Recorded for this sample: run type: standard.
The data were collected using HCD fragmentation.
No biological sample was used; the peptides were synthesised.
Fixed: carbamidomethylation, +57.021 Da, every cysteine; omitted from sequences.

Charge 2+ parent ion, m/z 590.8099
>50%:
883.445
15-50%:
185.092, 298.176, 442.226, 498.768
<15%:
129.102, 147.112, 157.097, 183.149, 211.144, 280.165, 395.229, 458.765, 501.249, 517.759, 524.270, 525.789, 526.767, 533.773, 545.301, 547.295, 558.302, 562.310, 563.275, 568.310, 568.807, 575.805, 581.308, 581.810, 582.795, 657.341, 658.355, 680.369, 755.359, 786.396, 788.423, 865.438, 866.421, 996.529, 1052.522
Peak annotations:
- y1 +K, 147.112
- y4 +PPC, 501.249
- y6 +ER, 786.396
- y7 +P, 883.445
- y7^2, 442.226
- y8 +L, 996.529
- y8^2, 498.768
- y9^2 +P, 547.295
- b2 +SP, 185.092
- b3 +L, 298.176
- b4 +P, 395.229
- b5 +E, 524.270
- b6 +R, 680.369
- b9^2 +PPC, 517.759
- y1-18, 129.102
- y7-18, 865.438
- y7-17, 866.421
- b3-18, 280.165
- a2, 157.097
- parent-18^2, 581.810
- internal-PL-28, 183.149
- internal-PL, 211.144
Candidate: SPLPERPPCK (confidence 99%)
PTMs: only the fixed ones | Chemical formula: C51H85N15O15S | Explained intensity: 88% | Bonds covered: 7 of 9 | Order not fixed by the main ion series: P7-C9